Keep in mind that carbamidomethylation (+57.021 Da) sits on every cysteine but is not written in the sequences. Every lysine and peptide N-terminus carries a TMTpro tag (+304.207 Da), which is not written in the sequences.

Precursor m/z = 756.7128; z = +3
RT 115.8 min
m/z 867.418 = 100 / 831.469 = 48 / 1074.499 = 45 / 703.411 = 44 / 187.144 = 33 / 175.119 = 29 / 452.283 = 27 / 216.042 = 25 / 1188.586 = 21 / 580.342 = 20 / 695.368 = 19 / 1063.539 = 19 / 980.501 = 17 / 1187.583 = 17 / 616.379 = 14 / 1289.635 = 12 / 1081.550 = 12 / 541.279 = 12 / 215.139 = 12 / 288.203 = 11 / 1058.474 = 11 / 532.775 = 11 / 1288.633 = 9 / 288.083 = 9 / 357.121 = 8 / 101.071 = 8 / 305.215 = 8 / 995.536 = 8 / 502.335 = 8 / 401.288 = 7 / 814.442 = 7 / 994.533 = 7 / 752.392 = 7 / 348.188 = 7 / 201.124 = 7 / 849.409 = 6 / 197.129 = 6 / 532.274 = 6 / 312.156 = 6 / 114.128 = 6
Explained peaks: y1 +R = 175.12, y2 +L = 288.20, y3 +I = 401.29, y4 +T = 502.34, y5 +N = 616.38, y6 +S = 703.41, y7 +Q = 831.47, y8 +Y[Phospho] = 1074.50, y9 +L = 1187.58, y10 +T = 1288.63, b1 +F = 452.28, b2 +Q = 580.34, b3 +D = 695.37, b4 +G = 752.39, b5 +D = 867.42, b6 +L = 980.50, b7 +T = 1081.55, y7-NH3 = 814.44, b5-H2O = 849.41, b7-H2O = 1063.54, internal LT-CO = 187.14, internal LT-H2O = 197.13, internal LT = 215.14, internal DGD = 288.08, internal LY[Phospho] = 357.12, imm. Q = 101.07, imm. Y(ph) = 216.04, intact tag = 305.22, y9 iso1 = 1188.59, y10 iso1 = 1289.64
Best match: FQDGDLTLY[Phospho]QSNTILR, high
Molecular formula: C91[13C]7H156N23[15N]2O34P
Calculated monoisotopic mass: 2267.1160 Da
Precursor mass error: +0.3 ppm
Share of listed intensity explained: 88%
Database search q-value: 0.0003
Source protein: Glutathione S-transferase P (GSTP1, P09211)
Organism: Homo sapiens

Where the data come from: In terms of species, the sample is from Homo sapiens. Experimental condition: material: cultured cancer cells; medium: RPMI-1640 with 10% FBS; extract: phosphotyrosine peptide immunoprecipitation then Fe-NTA enrichment. The digestion used trypsin. Instrument and fragmentation method: Orbitrap Exploris 480, HCD.